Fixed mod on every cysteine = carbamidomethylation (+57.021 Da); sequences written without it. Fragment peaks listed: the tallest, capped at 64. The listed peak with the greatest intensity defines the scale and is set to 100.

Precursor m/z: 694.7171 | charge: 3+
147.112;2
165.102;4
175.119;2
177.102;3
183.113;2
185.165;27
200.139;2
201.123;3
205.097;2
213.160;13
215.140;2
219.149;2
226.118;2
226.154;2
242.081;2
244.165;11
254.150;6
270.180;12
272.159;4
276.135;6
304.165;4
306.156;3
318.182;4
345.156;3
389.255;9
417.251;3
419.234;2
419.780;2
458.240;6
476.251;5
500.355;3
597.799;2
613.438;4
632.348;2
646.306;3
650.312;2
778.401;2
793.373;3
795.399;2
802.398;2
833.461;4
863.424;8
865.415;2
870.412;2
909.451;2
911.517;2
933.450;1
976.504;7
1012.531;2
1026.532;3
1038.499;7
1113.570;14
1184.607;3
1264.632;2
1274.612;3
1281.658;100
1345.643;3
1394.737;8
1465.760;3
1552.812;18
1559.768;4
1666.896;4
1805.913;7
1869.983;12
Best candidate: LVGFISAIPAHINVYNEPK
Confidence: confident
Calculated monoisotopic mass: 2081.1310 Da
Intensity explained: 74%
Cleavages seen: 14 of 18
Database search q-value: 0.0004
Protein: Glycylpeptide N-tetradecanoyltransferase (NEMVEDRAFT_v1g172911, A7SPM6)
Protein positions: 229-247
Fragment annotation:
147.112;2 (y1)
165.102;4 (unassigned)
175.119;2 (unassigned)
177.102;3 (internal GF-CO)
183.113;2 (internal IS-H2O)
185.165;27 (a2)
200.139;2 (unassigned)
201.123;3 (internal IS)
205.097;2 (internal GF)
213.160;13 (b2)
215.140;2 (unassigned)
219.149;2 (unassigned)
226.118;2 (unassigned)
226.154;2 (y2-H2O)
242.081;2 (unassigned)
244.165;11 (y2)
254.150;6 (internal ISA-H2O)
270.180;12 (b3)
272.159;4 (internal ISA)
276.135;6 (unassigned)
304.165;4 (internal VGF)
306.156;3 (internal PAH)
318.182;4 (internal GFI)
345.156;3 (unassigned)
389.255;9 (a4)
417.251;3 (b4)
419.234;2 (unassigned)
419.780;2 (unassigned)
458.240;6 (unassigned)
476.251;5 (unassigned)
500.355;3 (unassigned)
597.799;2 (unassigned)
613.438;4 (unassigned)
632.348;2 (internal PAHINV)
646.306;3 (unassigned)
650.312;2 (y5)
778.401;2 (unassigned)
793.373;3 (unassigned)
795.399;2 (unassigned)
802.398;2 (unassigned)
833.461;4 (y15²⁺)
863.424;8 (y7)
865.415;2 (unassigned)
870.412;2 (unassigned)
909.451;2 (unassigned)
911.517;2 (unassigned)
933.450;1 (unassigned)
976.504;7 (y8)
1012.531;2 (unassigned)
1026.532;3 (unassigned)
1038.499;7 (unassigned)
1113.570;14 (y9)
1184.607;3 (y10)
1264.632;2 (y11-NH3)
1274.612;3 (unassigned)
1281.658;100 (y11)
1345.643;3 (unassigned)
1394.737;8 (y12)
1465.760;3 (y13)
1552.812;18 (y14)
1559.768;4 (unassigned)
1666.896;4 (unassigned)
1805.913;7 (unassigned)
1869.983;12 (y17)

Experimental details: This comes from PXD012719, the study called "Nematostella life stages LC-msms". Sample source (organism): Nematostella vectensis. The proteins underwent trypsin digestion. Source instrument: Q Exactive. Charge deconvolution was applied to those fragments whose charge was readable.